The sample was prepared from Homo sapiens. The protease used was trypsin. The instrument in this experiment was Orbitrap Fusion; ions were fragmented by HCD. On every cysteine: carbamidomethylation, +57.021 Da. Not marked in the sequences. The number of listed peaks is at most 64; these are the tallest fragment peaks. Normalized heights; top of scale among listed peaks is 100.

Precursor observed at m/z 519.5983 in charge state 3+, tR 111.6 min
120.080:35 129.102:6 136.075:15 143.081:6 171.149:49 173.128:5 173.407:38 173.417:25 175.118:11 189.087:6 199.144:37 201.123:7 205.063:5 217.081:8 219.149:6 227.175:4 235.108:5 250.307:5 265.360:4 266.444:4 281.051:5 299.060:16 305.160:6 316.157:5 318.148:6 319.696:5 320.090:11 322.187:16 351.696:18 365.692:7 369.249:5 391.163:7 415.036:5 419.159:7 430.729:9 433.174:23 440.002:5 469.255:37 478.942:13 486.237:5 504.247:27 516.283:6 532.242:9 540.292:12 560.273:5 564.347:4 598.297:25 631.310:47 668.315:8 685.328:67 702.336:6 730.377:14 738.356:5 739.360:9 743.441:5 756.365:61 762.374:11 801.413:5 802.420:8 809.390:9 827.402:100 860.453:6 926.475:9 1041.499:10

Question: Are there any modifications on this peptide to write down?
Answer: Yes, the peptide carries oxidation on M5.

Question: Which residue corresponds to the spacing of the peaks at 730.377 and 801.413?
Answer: The step is 71.036; alanine (A) has residue mass 71.037 and matches it.

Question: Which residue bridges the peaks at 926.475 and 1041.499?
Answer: Observed 115.024, residue mass 115.027, matched to aspartate (D).

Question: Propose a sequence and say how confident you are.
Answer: VVIGM[+15.9949]DVAASEFFR
Confidence: 99%

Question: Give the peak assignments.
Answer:
- 175.118: y1
- 322.187: y2
- 469.255: y3
- 598.297: y4
- 685.328: y5
- 756.365: y6
- 827.402: y7
- 926.475: y8
- 1041.499: y9
- 199.144: b2
- 369.249: b4
- 516.283: b5
- 631.310: b6
- 730.377: b7
- 801.413: b8
- 305.160: y2-NH3
- 738.356: y6-H2O
- 809.390: y7-H2O
- 171.149: a2
- 143.081: int. AA
- 189.087: int. SE-CO
- 205.063: int. GM[+15.9949]
- 217.081: int. SE
- 318.148: int. IGM[+15.9949]
- 320.090: int. GM[+15.9949]D
- 419.159: int. GM[+15.9949]DV
- 433.174: int. IGM[+15.9949]D
- 120.080: imm. F